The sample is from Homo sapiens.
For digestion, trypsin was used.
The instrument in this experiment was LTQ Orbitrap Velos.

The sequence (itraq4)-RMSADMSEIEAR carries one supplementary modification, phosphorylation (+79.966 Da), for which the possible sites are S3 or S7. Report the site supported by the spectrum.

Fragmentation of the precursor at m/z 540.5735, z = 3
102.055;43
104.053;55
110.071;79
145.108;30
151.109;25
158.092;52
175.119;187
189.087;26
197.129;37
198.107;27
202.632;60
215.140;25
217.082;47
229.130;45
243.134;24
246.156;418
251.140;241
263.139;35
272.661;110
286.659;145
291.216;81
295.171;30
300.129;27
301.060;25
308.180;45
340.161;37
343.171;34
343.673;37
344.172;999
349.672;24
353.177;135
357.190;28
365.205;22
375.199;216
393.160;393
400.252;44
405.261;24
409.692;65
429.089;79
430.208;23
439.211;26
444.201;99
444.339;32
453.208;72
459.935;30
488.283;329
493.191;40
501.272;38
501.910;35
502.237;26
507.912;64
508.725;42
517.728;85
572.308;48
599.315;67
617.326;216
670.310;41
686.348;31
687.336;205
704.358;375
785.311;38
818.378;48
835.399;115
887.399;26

The assignment to S3 agrees with b5^2+ at 393.160, y6 at 704.358 and y7 at 835.399, while the assignment to S7 does not. The modification sits at S3, so the peptide is (itraq4)-RMS(ph)ADMSEIEAR.

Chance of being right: 0.99
Peak identities: Imm-E (102.055), Imm-M (104.053), cleaved tag (145.108), b1^2+ (151.109), y1-NH3 (158.092), y1 (175.119), int SE-CO (189.087), int EI-CO (215.140), int SE (217.082), y2-NH3 (229.130), int EI (243.134), y2 (246.156), b3-H3PO4^2+ (251.140), b4-H3PO4^2+ (286.659), b3^2+ (300.129), y6-H2O^2+ (343.673), b5-H3PO4^2+ (344.172), y3-H2O (357.190), y3 (375.199), b5^2+ (393.160), b6-H3PO4^2+ (409.692), b7-H3PO4^2+ (453.208), y4 (488.283), b7-H2O^2+ (493.191), b3-H3PO4 (501.272), precursor-H3PO4^3+ (507.912), b8-H3PO4^2+ (517.728), b4-H3PO4 (572.308), y5-H2O (599.315), y5 (617.326), y6-H2O (686.348), b5-H3PO4 (687.336), y6 (704.358), b5 (785.311), b6-H3PO4 (818.378), y7 (835.399)